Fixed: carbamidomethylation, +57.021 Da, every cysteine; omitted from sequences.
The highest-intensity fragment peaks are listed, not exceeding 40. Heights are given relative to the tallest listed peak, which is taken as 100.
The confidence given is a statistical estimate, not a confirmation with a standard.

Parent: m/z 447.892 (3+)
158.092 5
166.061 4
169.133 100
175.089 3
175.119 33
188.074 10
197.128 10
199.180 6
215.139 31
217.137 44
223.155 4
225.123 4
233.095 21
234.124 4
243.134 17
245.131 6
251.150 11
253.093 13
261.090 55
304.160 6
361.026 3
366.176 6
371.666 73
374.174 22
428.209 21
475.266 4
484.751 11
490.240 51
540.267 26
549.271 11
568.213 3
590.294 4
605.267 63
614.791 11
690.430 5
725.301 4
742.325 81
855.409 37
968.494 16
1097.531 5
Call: LMELLHDWER
Est. probability: 0.99
PTMs: none
Molecular formula: C60H92N16O17S
Explained intensity: 82%
Bonds covered: 9 of 9
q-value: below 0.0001
Protein: Oligopeptide ABC transporter, periplasmic oligopeptide-binding protein (SPO0560, Q5LVY4)
Species: Ruegeria pomeroyi
Order not shown by the fragments: none
Identified fragments:
y5	742.33
y5^2	371.67
y4	605.27
ME internal	261.09
y3	490.24
a2	217.14
y6	855.41
y1	175.12
EL-CO internal	215.14
y8-H2O^2	540.27
b3	374.17
y6^2	428.21
ME-CO internal	233.10
EL internal	243.13
y7	968.49
HD internal	253.09
y9^2	614.79
y7^2	484.75
y8^2	549.27
LH internal	251.15
b2	245.13
y2	304.16
LHD internal	366.18
y8	1097.53
y1-NH3	158.09
EL-H2O internal	225.12
y5-NH3	725.30
LH-CO internal	223.16
HDWE internal	568.21

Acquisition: Species listed for the study: Alteromonas macleodii and Ruegeria pomeroyi DSS-3. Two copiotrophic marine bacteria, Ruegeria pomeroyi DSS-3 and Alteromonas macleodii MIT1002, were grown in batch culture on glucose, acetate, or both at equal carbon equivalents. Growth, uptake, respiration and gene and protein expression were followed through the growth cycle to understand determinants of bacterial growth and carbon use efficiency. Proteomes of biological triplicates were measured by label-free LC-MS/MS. Sample details: strain: DSS-3; material: cells; medium: acetate. Proteolysis: trypsin. Spectrometer: Orbitrap Fusion.